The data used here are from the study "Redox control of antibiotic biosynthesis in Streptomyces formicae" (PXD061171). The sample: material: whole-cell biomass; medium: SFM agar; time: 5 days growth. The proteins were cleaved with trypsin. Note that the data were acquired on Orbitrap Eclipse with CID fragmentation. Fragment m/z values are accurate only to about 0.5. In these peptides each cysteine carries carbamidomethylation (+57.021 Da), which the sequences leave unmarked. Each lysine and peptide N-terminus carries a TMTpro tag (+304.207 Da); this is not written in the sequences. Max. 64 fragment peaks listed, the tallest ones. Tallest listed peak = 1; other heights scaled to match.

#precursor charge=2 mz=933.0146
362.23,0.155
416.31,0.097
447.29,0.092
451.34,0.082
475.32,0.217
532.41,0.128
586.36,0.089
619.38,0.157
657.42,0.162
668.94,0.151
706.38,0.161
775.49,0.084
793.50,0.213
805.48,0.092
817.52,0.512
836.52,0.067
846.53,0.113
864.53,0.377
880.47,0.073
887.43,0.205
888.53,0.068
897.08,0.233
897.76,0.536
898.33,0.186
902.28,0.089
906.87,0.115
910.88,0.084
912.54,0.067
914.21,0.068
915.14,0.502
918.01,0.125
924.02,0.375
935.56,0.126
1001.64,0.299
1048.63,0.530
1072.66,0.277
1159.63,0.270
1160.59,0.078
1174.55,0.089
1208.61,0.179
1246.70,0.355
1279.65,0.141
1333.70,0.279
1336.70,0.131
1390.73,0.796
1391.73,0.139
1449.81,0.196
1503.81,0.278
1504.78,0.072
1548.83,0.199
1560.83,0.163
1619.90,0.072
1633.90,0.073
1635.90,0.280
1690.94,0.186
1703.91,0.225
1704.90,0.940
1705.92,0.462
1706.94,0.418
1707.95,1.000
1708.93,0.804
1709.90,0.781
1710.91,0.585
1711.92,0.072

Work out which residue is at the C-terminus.
R (arginine).

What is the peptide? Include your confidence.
{"GLGSSSAAICAGIVAAR": "99%"}

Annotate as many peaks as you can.
y15 (1390.73); b9 (1048.63); y8 (817.52); b7 (864.53); p-18(2+) (924.02); y13 (1246.70); y10 (1001.64); y14 (1333.70); y16 (1503.81); y11 (1072.66); y12 (1159.63); b2 (475.32); b6 (793.50); b14 (1548.83); b13 (1449.81); b16 (1690.94); b10 (1208.61); y7 (657.42); b5 (706.38); b4 (619.38); b1 (362.23); b11 (1279.65); y15 iso1 (1391.73); b12 (1336.70); b3 (532.41); b8 (935.56); b7-18 (846.53); y4 (416.31); a2 (447.29); y6 (586.36); b6-18 (775.49); y12 iso1 (1160.59); y16 iso1 (1504.78); b15 (1619.90); a7 (836.52); y9-18 (912.54)

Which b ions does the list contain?
b1, b2, b3, b4, b5, b6, b7, b8, b9, b10, b11, b12, b13, b14, b15 and b16.

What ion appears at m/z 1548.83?
Peak m/z 1548.83 -> b14: the first 14 residues (GLGSSSAAICAGIV), charge 1+.

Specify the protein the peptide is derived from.
Homoserine kinase (thrB, A0A291QFV4), residues 99 to 115.